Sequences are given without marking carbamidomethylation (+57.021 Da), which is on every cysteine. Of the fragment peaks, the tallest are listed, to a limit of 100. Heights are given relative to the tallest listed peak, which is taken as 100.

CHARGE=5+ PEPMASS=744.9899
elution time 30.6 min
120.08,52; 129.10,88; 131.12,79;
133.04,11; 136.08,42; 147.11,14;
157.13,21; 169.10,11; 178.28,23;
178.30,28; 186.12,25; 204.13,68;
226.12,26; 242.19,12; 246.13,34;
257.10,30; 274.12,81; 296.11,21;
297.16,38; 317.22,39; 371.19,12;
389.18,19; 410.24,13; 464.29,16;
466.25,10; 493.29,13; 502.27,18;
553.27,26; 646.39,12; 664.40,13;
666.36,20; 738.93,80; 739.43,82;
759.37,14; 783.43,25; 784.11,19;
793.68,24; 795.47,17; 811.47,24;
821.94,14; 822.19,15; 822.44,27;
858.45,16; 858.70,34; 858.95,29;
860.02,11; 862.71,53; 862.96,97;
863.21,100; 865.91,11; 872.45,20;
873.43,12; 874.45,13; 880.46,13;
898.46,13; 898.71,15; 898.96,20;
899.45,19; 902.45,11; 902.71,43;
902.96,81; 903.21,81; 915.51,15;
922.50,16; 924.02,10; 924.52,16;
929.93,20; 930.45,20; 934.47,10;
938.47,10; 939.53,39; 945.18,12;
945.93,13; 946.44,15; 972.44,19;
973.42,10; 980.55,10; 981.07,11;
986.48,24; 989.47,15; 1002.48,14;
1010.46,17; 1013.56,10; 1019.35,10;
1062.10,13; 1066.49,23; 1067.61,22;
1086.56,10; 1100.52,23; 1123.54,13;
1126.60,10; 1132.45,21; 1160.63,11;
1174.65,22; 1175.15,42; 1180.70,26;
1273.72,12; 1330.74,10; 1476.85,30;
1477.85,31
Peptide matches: {"LCYNSNHENLKPQYLEQLPAQLKQFSLFLGK": "99%"}
Elemental formula: C170H262N44O48S | Error: -0.1 ppm | Explained intensity: 45% | Backbone bonds with an ion: 17 of 30 | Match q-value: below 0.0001 | Organism: Mus musculus
Assigned peaks: 120.08 is imm(F), 129.10 is y1-H2O, 133.04 is imm(C(cam)), 136.08 is imm(Y), 147.11 is y1, 186.12 is y2-H2O, 204.13 is y2, 246.13 is a2, 274.12 is b2, 297.16 is internal PAQ, 317.22 is y3, 371.19 is internal LEQ, 389.18 is internal PQY, 410.24 is internal QLPA, 464.29 is y4, 502.27 is internal PQYL, 646.39 is y6-H2O, 664.40 is y6, 738.93 is y13++, 739.43 is y13++ 13C, 783.43 is y20+++, 795.47 is y14++, 811.47 is y7, 915.51 is y16-NH3++, 922.50 is y8-NH3, 924.02 is y16++, 924.52 is y16++ 13C, 939.53 is y8, 980.55 is y17++, 1062.10 is y18++, 1066.49 is b17++, 1067.61 is y9, 1086.56 is b27+++, 1132.45 is b9, 1174.65 is y20++, 1175.15 is y20++ 13C, 1180.70 is y10, 1476.85 is y13, 1477.85 is y13 13C

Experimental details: This sample is of Mus musculus origin. Recorded for this sample: material: chromatoid body from testis; genotype: control (Smg6 floxed, Ngn3-Cre negative); extract: DDX4 immunoprecipitation (chromatoid body isolation). Peptides were produced with trypsin as the protease. Spectra were recorded on LTQ Orbitrap Elite using HCD fragmentation.